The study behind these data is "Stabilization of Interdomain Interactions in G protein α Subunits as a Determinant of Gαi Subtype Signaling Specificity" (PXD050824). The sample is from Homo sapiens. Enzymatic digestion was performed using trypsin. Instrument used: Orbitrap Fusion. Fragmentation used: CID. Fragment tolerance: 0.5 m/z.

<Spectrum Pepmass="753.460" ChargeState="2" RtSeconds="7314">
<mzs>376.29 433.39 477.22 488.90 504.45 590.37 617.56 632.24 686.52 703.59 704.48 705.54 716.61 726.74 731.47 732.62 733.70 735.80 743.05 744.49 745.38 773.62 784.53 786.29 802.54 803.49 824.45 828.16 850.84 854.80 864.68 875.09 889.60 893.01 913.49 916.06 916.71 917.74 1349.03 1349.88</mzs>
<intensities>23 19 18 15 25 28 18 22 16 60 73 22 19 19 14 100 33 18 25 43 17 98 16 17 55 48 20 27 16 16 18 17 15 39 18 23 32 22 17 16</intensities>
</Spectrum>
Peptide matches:
  [TMT6plex]-SC[Carbamidomethyl]ILVSIAGK[TMT6plex] | 99%
Explained intensity: 42%; Organism: Homo sapiens; Stretches of unproven order: S1-C2
Assignments:
- 704.48: y(5)
- 703.59: b(4)
- 802.54: b(5)
- 744.49: precursor-H2O^2
- 916.71: y(7)
- 590.37: b(3)
- 504.45: y(3)
- 376.29: y(1)
- 917.74: y(7) M+1
- 705.54: y(5) M+1
- 433.39: y(2)
- 617.56: y(4)
- 477.22: b(2)
- 784.53: b(5)-H2O
- 686.52: y(5)-H2O
- 889.60: b(6)